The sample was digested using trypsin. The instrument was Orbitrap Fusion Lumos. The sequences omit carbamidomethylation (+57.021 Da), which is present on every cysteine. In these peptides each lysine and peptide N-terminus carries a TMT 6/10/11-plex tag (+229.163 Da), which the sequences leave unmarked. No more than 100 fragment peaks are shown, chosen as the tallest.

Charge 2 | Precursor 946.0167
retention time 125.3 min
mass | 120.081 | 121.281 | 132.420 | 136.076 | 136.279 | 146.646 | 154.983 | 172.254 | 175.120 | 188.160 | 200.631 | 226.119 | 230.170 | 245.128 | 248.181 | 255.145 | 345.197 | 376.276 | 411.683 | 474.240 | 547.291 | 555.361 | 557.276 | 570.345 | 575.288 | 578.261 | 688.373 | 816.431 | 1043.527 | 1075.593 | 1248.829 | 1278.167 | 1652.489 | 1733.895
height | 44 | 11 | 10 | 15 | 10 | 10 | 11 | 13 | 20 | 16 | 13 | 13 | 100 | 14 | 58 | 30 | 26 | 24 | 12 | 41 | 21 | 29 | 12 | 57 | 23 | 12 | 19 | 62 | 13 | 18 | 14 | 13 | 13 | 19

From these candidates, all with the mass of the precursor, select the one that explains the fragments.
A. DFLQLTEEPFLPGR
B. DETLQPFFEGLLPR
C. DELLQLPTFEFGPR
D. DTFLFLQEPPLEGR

Candidate B: DETLQPFFEGLLPR.

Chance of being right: 99%
Ion assignments:
- imm. F, 120.081
- y1, 175.120
- QP internal, 226.119
- tag ion, 230.170
- PF internal, 245.128
- y2-17, 255.145
- b1, 345.197
- b2, 474.240
- a3, 547.291
- y5, 555.361
- b3-18, 557.276
- b3, 575.288
- PFFEG internal, 578.261
- b4, 688.373
- b5, 816.431
- b7-17, 1043.527
- y9, 1075.593